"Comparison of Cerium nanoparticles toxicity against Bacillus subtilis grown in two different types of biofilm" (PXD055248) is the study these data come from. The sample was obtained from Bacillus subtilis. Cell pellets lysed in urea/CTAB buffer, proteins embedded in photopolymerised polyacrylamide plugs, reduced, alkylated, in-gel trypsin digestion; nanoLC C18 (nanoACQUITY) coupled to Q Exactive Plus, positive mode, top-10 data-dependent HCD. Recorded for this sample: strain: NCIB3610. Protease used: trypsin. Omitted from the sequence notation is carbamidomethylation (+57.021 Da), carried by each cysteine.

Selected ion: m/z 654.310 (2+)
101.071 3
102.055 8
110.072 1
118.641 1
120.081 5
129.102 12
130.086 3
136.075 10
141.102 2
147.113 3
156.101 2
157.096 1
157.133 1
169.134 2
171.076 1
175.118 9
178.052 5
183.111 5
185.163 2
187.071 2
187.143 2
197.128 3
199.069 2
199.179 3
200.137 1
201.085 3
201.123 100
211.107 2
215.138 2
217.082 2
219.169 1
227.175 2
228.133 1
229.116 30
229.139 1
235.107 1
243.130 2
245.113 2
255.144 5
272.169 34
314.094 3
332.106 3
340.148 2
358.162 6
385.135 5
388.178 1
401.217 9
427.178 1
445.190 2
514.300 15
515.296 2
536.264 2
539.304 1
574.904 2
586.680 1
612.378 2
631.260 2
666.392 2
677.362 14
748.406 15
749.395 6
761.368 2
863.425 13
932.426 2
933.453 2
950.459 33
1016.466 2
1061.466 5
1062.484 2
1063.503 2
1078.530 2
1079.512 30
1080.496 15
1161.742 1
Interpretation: DIESN(+0.98)AYLEPR
Est. probability: 98%
Modified residues: deamidation on N5 | Share of listed intensity explained: 72% | Bond coverage: 9 of 10 | Neutral mass: 1306.605 Da | Order not shown by the fragments: D1-I2
Fragment ions:
mz,ion
102.055,imm(E)
136.075,imm(Y)
175.118,y1
187.071,N(+0.98)A internal
199.069,ES-H2O internal
201.123,a2
211.107,b2-H2O
217.082,ES internal
229.116,b2
235.107,AY internal
255.144,y2-NH3
272.169,y2
340.148,b3-H2O
358.162,b3
401.217,y3
427.178,b4-H2O
445.190,b4
514.300,y4
631.260,b6
677.362,y5
748.406,y6
863.425,y7
950.459,y8
1062.484,y9-NH3
1079.512,y9